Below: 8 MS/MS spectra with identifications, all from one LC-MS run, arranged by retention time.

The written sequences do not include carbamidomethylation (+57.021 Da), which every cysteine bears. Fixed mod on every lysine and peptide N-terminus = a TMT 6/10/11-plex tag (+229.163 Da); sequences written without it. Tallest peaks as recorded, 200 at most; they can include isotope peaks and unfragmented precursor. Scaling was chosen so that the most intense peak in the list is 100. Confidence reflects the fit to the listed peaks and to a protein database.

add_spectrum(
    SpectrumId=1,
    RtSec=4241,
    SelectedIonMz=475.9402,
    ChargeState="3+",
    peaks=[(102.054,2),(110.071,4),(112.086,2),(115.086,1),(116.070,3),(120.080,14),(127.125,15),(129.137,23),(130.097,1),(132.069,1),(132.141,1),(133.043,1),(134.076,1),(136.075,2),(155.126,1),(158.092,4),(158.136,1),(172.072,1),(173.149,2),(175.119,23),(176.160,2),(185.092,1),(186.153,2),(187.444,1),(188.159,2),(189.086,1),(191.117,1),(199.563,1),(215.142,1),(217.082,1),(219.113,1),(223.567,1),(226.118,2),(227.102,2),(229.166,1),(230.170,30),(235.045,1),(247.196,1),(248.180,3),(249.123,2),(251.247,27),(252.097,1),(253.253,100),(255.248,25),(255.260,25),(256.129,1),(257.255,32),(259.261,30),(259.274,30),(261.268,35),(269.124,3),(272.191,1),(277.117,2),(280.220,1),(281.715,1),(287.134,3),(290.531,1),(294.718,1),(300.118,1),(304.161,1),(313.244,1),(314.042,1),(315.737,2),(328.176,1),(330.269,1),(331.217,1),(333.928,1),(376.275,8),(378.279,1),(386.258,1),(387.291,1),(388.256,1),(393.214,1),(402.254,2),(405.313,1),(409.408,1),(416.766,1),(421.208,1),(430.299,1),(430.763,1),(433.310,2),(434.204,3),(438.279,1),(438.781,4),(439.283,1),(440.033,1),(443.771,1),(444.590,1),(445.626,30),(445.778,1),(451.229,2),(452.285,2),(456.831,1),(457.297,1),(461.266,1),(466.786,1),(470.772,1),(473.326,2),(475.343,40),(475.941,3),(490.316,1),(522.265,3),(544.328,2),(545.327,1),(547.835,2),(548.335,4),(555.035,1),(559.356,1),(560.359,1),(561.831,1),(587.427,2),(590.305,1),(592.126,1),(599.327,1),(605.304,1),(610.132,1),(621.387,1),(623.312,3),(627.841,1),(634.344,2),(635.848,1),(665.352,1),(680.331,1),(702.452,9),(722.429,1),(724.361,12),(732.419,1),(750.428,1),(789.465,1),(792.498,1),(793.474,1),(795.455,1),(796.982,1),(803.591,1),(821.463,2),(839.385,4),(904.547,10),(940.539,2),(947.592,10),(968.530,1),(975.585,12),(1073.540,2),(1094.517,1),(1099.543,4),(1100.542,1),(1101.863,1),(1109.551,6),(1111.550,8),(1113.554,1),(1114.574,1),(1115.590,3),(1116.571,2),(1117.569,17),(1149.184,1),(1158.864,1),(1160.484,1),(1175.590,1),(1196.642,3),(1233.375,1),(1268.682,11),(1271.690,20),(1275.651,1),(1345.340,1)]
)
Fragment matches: 175.119: y1 +R | 304.161: y2 +E | 451.229: y3 +F | 226.118: y3^2 | 522.265: y4 +A | 623.312: y5 +T | 724.361: y6 +T | 839.385: y7 +D | 587.427: b1 +K | 702.452: b2 +D | 402.254: b3^2 +T | 904.547: b4 +T | 975.585: b5 +A | 561.831: b6^2 +F | 158.092: y1-NH3 | 287.134: y2-NH3 | 434.204: y3-NH3 | 605.304: y5-H2O | 443.771: b4-H2O^2 | 947.592: a5 | 475.941: precursor^3 | 102.054: imm E | 112.086: imm R-NH3 | 120.080: imm F | 230.170: cleaved tag | 127.125: reporter | 129.137: reporter
Best match: KDTTAFER (99%)
Mods: only the fixed ones | Source protein: 26S proteasome non-ATPase regulatory subunit 8 (MGAL_10B056251, A0A8B6CYZ6) | Position in protein: 75-82 | Organism: Mytilus galloprovincialis | Precursor neutral mass: 1424.799 Da

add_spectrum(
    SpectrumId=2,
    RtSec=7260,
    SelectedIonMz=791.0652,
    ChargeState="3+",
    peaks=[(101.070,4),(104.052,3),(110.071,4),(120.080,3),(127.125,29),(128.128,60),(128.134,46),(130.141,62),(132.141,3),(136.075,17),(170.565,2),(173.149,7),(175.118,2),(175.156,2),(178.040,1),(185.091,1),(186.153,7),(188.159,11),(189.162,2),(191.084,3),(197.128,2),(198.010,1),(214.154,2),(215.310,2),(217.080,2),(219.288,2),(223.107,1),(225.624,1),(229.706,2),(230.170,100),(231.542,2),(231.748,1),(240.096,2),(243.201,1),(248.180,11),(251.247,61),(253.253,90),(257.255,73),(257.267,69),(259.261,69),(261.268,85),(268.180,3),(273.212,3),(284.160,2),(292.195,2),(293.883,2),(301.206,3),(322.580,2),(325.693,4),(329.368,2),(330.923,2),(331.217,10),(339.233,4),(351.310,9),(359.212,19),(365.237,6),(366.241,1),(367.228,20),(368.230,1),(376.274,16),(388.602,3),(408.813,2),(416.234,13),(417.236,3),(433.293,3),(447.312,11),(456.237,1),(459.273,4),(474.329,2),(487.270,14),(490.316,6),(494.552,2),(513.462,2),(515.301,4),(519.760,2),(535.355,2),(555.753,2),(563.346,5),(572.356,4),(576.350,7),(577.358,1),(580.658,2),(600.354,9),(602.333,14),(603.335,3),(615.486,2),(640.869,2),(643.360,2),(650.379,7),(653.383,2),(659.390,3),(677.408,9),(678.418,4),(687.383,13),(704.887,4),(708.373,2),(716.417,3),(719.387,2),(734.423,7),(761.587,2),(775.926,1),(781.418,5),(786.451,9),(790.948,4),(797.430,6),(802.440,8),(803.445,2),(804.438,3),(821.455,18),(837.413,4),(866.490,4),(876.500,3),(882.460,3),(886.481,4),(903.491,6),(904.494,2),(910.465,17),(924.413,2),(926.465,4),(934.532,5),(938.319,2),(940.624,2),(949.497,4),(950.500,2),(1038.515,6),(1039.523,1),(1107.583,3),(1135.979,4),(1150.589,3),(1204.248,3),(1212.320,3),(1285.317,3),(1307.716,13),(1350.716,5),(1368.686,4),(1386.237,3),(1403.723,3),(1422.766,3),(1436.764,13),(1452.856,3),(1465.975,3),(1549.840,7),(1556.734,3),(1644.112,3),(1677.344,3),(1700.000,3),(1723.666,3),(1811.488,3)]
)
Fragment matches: 376.274: y1 +K | 490.316: y2 +N | 653.383: y3 +Y | 797.430: y5 +GS | 926.465: y6 +E | 367.228: b1 +H | 563.346: b3 +PV | 650.379: b4 +S | 325.693: b4^2 | 781.418: b5 +M | 910.465: b6 +E | 1038.515: b7 +Q | 519.760: b7^2 | 1556.734: b11-H2O | 339.233: a1 | 535.355: a3 | 882.460: a6 | 101.070: imm Q | 104.052: imm M | 110.071: imm H | 136.075: imm Y | 230.170: cleaved tag | 127.125: reporter | 128.128: reporter | 128.134: reporter | 130.141: reporter | 368.230: b1 iso1 | 1039.523: b7 iso1
Best match: HPVSMEQYLMEGSYNK (90%)
Mods: only the fixed ones | Source protein: 26S proteasome non-ATPase regulatory subunit 8 (MGAL_10B056251, A0A8B6CYZ6) | Position in protein: 144-159 | Organism: Mytilus galloprovincialis | Precursor neutral mass: 2370.174 Da

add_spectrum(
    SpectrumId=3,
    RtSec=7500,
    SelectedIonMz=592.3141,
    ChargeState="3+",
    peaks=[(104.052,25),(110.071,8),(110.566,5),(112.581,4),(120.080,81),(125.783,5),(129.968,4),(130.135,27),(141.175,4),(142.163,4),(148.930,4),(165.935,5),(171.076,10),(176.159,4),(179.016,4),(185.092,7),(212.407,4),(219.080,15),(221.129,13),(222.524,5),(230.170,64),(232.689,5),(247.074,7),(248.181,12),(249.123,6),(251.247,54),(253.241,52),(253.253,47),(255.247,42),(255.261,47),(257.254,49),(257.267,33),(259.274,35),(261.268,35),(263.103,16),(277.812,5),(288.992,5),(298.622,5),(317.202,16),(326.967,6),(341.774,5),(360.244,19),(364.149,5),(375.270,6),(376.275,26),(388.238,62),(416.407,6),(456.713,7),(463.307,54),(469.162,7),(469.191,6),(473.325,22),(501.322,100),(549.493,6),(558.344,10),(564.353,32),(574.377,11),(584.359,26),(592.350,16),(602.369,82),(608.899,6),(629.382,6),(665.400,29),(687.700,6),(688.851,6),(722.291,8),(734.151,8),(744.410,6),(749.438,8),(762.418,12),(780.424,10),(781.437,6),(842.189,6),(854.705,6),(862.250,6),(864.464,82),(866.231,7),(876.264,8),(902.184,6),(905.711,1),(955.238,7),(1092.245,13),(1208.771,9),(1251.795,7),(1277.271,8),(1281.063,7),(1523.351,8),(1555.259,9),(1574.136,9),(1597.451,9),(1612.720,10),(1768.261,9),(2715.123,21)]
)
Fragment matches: 376.275: y1 +K | 463.307: y2 +S | 564.353: y3 +T | 665.400: y4 +T | 780.424: y5 +D | 317.202: b1 +S | 388.238: b2 +A | 501.322: b3 +L | 602.369: b4 +T | 749.438: b5 +F | 864.464: b6 +D | 762.418: y5-H2O | 584.359: b4-H2O | 360.244: a2 | 473.325: a3 | 574.377: a4 | 219.080: internal-DM-CO | 221.129: internal-TF-CO | 247.074: internal-DM | 249.123: internal-TF | 263.103: internal-FD | 364.149: internal-TFD | 104.052: imm M | 120.080: imm F | 230.170: cleaved tag | 130.135: reporter
Best match: SALTFDMDTTSK (99%)
Mods: only the fixed ones | Source protein: VWFD domain-containing protein (MGAL_10B092382A, A0A8B6HNF8) | Position in protein: 1235-1246 | Organism: Mytilus galloprovincialis | Precursor neutral mass: 1773.920 Da

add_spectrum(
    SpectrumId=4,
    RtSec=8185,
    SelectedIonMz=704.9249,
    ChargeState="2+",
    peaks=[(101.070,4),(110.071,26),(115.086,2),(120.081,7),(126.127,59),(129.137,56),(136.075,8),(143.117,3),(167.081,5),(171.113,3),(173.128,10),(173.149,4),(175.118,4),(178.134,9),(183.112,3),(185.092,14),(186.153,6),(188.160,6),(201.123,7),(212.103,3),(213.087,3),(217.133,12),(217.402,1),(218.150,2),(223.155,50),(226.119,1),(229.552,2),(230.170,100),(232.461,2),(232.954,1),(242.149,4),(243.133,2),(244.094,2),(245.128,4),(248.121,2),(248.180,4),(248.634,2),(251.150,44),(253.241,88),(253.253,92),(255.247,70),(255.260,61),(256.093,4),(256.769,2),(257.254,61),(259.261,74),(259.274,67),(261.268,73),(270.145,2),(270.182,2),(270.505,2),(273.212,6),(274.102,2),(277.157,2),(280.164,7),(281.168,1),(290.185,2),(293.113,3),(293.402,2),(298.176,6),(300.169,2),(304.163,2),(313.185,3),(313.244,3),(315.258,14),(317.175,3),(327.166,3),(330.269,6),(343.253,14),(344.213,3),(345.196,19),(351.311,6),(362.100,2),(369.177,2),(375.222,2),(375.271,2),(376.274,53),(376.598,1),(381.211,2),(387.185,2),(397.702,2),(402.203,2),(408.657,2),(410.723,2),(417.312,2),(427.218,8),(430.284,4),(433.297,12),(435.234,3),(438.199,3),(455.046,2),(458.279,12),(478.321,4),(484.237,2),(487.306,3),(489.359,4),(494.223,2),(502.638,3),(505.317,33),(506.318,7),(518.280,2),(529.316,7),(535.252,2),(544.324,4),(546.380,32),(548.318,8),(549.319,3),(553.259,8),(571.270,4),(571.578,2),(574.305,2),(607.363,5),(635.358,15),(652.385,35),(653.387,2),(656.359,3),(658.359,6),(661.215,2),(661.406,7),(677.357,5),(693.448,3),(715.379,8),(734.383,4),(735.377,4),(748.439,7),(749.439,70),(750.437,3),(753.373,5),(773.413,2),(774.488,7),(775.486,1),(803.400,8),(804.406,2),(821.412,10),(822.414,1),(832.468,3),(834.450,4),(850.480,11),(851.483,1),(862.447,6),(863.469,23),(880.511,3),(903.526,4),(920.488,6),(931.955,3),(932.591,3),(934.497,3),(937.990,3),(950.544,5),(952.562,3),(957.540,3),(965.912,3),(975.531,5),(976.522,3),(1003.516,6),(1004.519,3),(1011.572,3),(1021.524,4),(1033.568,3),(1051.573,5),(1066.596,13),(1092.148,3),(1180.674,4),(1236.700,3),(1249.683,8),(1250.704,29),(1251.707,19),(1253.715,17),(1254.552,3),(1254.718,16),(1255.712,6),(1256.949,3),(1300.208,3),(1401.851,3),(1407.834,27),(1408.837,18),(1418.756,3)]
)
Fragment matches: 376.274: y1 +K | 489.359: y2 +L | 546.380: y3 +G | 661.406: y4 +D | 774.488: y5 +L | 903.526: y6 +E | 1066.596: y7 +Y | 343.253: b1 +L | 635.358: b3 +YE | 748.439: b4 +L | 863.469: b5 +D | 920.488: b6 +G | 1033.568: b7 +L | 315.258: a1 | 478.321: a2 | 607.363: a3 | 1408.837: precursor | 136.075: imm Y | 230.170: cleaved tag | 126.127: reporter | 129.137: reporter | 775.486: y5 iso1
Best match: LYELDGLK (90%)
Mods: only the fixed ones | Precursor neutral mass: 1407.835 Da

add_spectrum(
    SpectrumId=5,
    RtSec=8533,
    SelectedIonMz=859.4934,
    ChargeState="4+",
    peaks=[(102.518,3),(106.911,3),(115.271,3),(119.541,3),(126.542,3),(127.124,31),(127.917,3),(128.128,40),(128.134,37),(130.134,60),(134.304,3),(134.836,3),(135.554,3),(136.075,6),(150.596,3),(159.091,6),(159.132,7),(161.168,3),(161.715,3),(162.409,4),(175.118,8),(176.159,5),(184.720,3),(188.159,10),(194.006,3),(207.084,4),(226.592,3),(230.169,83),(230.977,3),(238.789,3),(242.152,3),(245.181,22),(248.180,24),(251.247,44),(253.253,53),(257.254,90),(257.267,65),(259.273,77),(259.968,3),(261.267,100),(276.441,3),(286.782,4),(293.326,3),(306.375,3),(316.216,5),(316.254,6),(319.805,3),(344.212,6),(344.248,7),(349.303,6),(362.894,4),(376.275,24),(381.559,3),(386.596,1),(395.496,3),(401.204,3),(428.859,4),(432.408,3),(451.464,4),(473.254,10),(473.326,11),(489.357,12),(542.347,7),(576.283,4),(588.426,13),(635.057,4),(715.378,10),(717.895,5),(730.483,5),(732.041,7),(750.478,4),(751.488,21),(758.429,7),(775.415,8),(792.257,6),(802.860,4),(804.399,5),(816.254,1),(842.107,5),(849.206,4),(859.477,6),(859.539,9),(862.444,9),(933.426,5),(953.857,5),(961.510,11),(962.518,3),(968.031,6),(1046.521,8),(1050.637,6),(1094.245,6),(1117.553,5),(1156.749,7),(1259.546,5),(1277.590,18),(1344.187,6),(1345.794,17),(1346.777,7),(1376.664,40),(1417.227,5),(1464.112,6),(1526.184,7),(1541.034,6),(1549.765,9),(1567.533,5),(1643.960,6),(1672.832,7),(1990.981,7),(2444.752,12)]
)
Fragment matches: 376.275: y1 +K | 489.357: y2 +L | 245.181: y2^2 | 588.426: y3 +V | 751.488: y4 +Y | 1050.637: y7 +EGI | 1345.794: y10 +PPT | 344.212: b1 +N | 473.254: b2 +E | 715.378: b4 +LE | 862.444: b5 +F | 961.510: b6 +V | 316.216: a1 | 136.075: imm Y | 230.169: cleaved tag | 127.124: reporter | 128.128: reporter | 128.134: reporter | 130.134: reporter | 962.518: b6 iso1
Best match: NELEFVKDDSPKPPTEGIYVLK (90%)
Mods: only the fixed ones | Source protein: Cation-dependent mannose-6-phosphate receptor (MGAL_10B022911, A0A8B6E012) | Position in protein: 149-170 | Organism: Mytilus galloprovincialis | Precursor neutral mass: 3433.944 Da

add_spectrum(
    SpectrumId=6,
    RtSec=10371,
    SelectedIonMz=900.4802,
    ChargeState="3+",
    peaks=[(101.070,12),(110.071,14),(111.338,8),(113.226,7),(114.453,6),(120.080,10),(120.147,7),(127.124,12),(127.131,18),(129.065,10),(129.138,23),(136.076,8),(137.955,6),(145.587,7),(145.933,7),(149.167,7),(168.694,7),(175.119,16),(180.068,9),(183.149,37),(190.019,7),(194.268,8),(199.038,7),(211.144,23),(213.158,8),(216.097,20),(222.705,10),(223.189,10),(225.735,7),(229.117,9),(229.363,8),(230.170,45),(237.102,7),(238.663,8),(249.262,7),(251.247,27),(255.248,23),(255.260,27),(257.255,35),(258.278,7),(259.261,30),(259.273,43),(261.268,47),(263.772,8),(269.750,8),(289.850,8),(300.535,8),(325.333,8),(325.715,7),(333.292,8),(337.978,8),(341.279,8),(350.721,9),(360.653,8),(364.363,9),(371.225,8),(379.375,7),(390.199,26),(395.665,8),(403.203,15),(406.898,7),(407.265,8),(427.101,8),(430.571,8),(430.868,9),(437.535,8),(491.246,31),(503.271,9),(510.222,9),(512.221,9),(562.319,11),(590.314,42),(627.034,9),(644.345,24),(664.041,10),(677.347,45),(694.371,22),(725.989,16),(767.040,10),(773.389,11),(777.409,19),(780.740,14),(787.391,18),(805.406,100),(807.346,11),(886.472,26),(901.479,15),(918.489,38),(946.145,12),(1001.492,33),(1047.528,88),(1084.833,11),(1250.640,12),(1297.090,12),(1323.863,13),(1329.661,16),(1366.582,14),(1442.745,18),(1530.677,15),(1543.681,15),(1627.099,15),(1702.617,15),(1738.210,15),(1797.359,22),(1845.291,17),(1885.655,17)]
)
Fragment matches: 175.119: y1 +R | 403.203: y3 +NN | 644.345: y5 +QI | 773.389: y6 +E | 886.472: y7 +L | 1001.492: y8 +D | 1329.661: y11 +TNL | 1442.745: y12 +L | 390.199: b1 +C | 491.246: b2 +T | 590.314: b3 +V | 677.347: b4 +S | 805.406: b5 +Q | 918.489: b6 +I | 1047.528: b7 +E | 787.391: b5-H2O | 562.319: a3 | 777.409: a5 | 101.070: imm Q | 230.170: cleaved tag | 127.124: reporter | 127.131: reporter | 129.138: reporter
Best match: CTVSQIEPLLTNLDLEQINNR (99%)
Mods: only the fixed ones | Source protein: P-type Cu(+) transporter (MGAL_10B056274, A0A8B6BFN6) | Position in protein: 1095-1115 | Organism: Mytilus galloprovincialis | Precursor neutral mass: 2698.419 Da

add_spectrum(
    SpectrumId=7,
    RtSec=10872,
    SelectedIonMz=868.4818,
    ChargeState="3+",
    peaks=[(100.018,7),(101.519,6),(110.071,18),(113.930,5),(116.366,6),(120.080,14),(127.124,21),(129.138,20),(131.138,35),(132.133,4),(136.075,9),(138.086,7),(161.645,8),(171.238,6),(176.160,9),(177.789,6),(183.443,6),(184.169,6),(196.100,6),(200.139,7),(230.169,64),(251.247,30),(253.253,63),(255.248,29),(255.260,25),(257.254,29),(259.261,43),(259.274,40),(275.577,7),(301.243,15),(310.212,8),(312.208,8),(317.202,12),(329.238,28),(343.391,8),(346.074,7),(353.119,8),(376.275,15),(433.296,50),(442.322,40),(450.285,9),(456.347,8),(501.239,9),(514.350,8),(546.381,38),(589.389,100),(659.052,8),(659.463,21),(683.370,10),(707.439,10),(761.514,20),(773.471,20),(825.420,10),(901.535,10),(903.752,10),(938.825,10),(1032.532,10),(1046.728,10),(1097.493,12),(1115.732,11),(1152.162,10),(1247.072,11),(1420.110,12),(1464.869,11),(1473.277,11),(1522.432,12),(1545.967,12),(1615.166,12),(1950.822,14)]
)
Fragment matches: 376.275: y1 +K | 433.296: y2 +G | 546.381: y3 +I | 659.463: y4 +I | 329.238: b1 +V | 442.322: b2 +I | 589.389: b3 +F | 773.471: b5 +PS | 901.535: b6 +Q | 301.243: a1 | 120.080: imm F | 230.169: cleaved tag | 127.124: reporter | 129.138: reporter | 131.138: reporter
Best match: VIFPSQDDDNQELITIIGK (99%)
Mods: only the fixed ones | Precursor neutral mass: 2602.424 Da

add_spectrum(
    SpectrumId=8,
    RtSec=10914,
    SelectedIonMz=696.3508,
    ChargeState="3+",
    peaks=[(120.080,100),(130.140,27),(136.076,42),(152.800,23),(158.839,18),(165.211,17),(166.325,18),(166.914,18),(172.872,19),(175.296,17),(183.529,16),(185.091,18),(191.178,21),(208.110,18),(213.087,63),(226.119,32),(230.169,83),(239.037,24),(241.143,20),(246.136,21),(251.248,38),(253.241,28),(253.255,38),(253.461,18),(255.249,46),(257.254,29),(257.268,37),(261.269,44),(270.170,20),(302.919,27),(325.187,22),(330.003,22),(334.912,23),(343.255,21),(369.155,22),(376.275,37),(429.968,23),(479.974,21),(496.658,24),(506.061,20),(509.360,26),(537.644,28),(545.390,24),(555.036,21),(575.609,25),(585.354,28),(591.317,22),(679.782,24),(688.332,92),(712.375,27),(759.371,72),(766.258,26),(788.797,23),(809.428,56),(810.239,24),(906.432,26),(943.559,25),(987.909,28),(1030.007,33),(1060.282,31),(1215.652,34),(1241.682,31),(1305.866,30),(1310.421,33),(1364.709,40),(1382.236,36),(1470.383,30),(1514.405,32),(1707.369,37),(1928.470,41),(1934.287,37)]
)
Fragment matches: 712.375: y5 | 809.428: y6 +P | 343.255: b1 +I | 688.332: b4 +DDD | 759.371: b5 +A | 906.432: b6 +F | 325.187: internal-VPQ | 120.080: imm F | 136.076: imm Y | 230.169: cleaved tag | 130.140: reporter
Best match: IDDDAFLCVPQVFYR (90%)
Mods: only the fixed ones | Precursor neutral mass: 2086.031 Da

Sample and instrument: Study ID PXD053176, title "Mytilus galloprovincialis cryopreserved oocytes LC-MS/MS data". The sample was prepared from Mytilus galloprovincialis. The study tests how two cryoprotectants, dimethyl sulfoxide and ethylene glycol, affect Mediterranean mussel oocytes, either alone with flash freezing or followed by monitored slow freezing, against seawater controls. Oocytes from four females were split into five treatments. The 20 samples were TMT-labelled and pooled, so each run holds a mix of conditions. Recorded for this sample: material: oocytes; multiplexed conditions: seawater control, DMSO 1.5 M, ethylene glycol 1.5 M, each cryoprotectant with flash freezing or monitored slow freezing; fraction: 5. Proteolysis: trypsin. The instrument in this experiment was LTQ Orbitrap Elite.